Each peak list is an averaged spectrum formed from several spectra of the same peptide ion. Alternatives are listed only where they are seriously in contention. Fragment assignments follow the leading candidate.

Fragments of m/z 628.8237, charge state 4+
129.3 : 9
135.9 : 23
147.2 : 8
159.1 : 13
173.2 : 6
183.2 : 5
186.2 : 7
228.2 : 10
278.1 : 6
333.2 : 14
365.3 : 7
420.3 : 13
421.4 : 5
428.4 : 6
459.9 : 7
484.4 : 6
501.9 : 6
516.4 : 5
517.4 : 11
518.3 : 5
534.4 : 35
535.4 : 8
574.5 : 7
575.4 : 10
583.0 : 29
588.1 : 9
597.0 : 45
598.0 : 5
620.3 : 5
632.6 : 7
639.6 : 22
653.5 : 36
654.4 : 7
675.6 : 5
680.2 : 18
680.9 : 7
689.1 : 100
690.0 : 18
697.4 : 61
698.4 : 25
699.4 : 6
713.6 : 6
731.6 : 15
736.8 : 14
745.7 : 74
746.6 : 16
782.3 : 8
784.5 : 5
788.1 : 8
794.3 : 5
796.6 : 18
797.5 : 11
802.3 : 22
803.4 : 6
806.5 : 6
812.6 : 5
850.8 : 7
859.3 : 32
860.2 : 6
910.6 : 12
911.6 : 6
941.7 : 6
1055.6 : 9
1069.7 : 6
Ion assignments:
  147.2 y1+
  159.1 immonium W
  228.2 b2+
  333.2 y2+
  420.3 y3+
  421.4 y3+ 13C
  516.4 y4-H2O+
  517.4 y4-NH3+
  534.4 y4+
  535.4 y4+ 13C
  588.1 b11-H2O++
  597.0 b11++
  653.5 b12++
  689.1 b13++
  697.4 y5+
  698.4 y5+ 13C
  745.7 b14++
  784.5 b7+
  796.6 y6+
  797.5 y6+ 13C
  802.3 b15++
  806.5 y14-H2O++
  859.3 b16++
  910.6 y7+
  911.6 y7+ 13C
  941.7 y17-H2O++
  1055.6 b10+
  1069.7 y19++
Sequence: LNFHTGNVGDHIALLNVYNSWK (prob. 0.99)
Modifications: none
Matched intensity: 65%
Stretches of unproven order: L1-N2, H4-N7, V8-D10

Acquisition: In terms of species, the sample is from Zea mays. Fragmentation was carried out by HCD. Low-resolution MS/MS; allow 0.5 m/z on fragment masses.